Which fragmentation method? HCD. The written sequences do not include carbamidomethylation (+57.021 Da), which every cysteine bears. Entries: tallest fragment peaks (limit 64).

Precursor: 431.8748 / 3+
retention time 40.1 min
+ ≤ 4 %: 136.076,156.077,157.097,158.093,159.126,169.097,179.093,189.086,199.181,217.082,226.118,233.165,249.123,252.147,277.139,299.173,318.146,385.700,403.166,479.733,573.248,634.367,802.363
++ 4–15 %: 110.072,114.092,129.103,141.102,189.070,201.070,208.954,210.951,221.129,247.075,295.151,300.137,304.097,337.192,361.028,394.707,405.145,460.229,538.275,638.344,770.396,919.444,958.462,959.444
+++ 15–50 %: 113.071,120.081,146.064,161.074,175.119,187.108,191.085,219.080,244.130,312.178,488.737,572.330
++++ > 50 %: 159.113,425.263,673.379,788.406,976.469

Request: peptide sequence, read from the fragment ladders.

For precursor m/z 431.8748 and charge 3+: neutral mass 1292.603 Da.

y series, C-terminal end first, starting from the mass of water plus a proton (19.018):
y1 175.119: +156.101 = R
y2 312.178: +137.059 = H
y3 425.263: +113.085 = L/I
y4 572.330: +147.067 = F
y5 673.379: +101.049 = T
y6 788.406: +115.027 = D
y7 919.444: +131.038 = M
y8 976.469: +57.025 = G
Mass difference, last y ion to MH+: 317.14 = an unresolved gap

b ladder from the N-terminus, baseline proton = 1.007:
b2 219.080: +218.073 = a gap, perhaps A + M(+15.99), or M + S
b3 318.146: +99.066 = V

Reading, N- to C-terminus: [218.073]VGMDTFLHR (unresolved stretches are given as masses). L is written for L/I.

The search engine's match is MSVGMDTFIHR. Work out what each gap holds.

218.073: MS, 218.073 by calculation
Its calculated mass is 1292.601 Da, and the precursor gives 1292.603.

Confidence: 99%
Peak identities: 976.47 -> y8, 159.11 -> int(SV-CO), 788.41 -> y6, 673.38 -> y5, 425.26 -> y3, 312.18 -> y2, 572.33 -> y4, 175.12 -> y1, 120.08 -> F immonium, 191.09 -> a2, 488.74 -> y8^2, 219.08 -> b2, 187.11 -> int(SV), 244.13 -> int(SVG), 161.07 -> int(GM-CO), 201.07 -> b2-H2O, 110.07 -> H immonium, 919.44 -> y7, 770.40 -> y6-H2O, 189.07 -> int(GM), 460.23 -> y7^2, 295.15 -> y2-NH3, 300.14 -> b3-H2O, 247.08 -> int(MD), 129.10 -> int(VG-CO), 958.46 -> y8-H2O, 304.10 -> int(GMD), 221.13 -> int(TF-CO), 959.44 -> y8-NH3, 394.71 -> y6^2, 538.28 -> y9^2, 405.15 -> int(GMDT), 337.19 -> y5^2, 479.73 -> y8-H2O^2, 157.10 -> int(VG), 403.17 -> int(VGMD), 385.70 -> y6-H2O^2, 226.12 -> int(SVG-H2O), 158.09 -> y1-NH3, 318.15 -> b3, 217.08 -> int(DT), 249.12 -> int(TF), 189.09 -> int(DT-CO), 169.10 -> int(SV-H2O)